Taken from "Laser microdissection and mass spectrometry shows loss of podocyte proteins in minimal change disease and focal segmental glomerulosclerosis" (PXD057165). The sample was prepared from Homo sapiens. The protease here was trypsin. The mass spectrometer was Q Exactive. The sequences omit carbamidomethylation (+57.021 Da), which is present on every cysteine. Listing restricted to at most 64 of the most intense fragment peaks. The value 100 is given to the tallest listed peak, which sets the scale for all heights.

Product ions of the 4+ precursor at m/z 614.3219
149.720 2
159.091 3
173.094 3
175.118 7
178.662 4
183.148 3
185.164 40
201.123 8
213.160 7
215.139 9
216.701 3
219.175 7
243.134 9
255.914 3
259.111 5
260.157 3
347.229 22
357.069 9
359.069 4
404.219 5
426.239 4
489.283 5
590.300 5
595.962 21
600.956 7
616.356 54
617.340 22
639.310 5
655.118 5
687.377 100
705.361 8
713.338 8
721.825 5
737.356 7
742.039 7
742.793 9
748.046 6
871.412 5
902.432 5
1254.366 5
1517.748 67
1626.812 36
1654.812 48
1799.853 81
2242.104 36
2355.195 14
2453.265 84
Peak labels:
m/z 175.118: y(1) +R
m/z 687.377: y(7)
m/z 737.356: y(13)^2
m/z 1799.853: y(17)
m/z 2242.104: y(21)
m/z 748.046: y(21)^3
m/z 2355.195: y(22) +L
m/z 213.160: b(2) +VL
m/z 1517.748: b(14)
m/z 1654.812: b(15) +H
m/z 185.164: a(2)
m/z 1626.812: a(15)
m/z 201.123: int. LS
m/z 215.139: int. LE-28
m/z 243.134: int. LE
Proposed sequence: VLELSIPASAEQIQHLAGAIAER plus a calcium ion in place of two protons (+37.947 Da), site not determined
Reliability: 0.40